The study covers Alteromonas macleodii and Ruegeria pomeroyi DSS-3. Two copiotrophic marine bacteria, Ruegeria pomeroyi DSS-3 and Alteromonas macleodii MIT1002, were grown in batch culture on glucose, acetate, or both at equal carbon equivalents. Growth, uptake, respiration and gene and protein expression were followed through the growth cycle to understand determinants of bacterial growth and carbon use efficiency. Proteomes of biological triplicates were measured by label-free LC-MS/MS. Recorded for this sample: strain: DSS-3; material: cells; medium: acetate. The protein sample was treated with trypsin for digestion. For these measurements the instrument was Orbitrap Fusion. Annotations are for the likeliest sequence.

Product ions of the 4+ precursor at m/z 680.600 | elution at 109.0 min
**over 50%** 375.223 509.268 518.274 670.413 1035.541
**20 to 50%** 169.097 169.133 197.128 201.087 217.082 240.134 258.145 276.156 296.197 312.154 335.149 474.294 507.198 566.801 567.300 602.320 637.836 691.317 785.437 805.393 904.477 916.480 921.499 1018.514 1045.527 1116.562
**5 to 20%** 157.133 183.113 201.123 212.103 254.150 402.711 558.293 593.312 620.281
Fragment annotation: y2 (276.156) | y3 (375.223) | y4 (474.294) | y6 (670.413) | y7 (785.437) | y8 (916.480) | y9 (1045.527) | y10 (1116.562) | b9 (921.499) | b10 (1035.541) | b10++ (518.274) | b11++ (566.801) | b12++ (602.320) | b13++ (637.836) | y2-H2O (258.145) | b8-H2O++ (402.711) | b9-NH3 (904.477) | b10-NH3 (1018.514) | b10-H2O++ (509.268) | b11-NH3++ (558.293) | b12-H2O++ (593.312) | int. PA (169.097) | int. PV-CO (169.133) | int. LS-H2O (183.113) | int. PV (197.128) | int. EA (201.087) | int. LS (201.123) | int. NP (212.103) | int. SE (217.082) | int. PAA (240.134) | int. PVV (296.197) | int. DPV (312.154) | b11++ isotope (567.300)
Rank 1: QVAMHIAAVNPAALSEAEMDPVVVEK 99%
Elemental formula: C118H195N31O38S2
Calculated monoisotopic mass: 2718.3721 Da
Bond coverage: 13 of 25
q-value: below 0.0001
Taxon: Ruegeria pomeroyi
Measured neutral mass: 2718.371 Da
Order not fixed by the main ion series: Q1-V9, L14-E16, P21-V22, E25-K26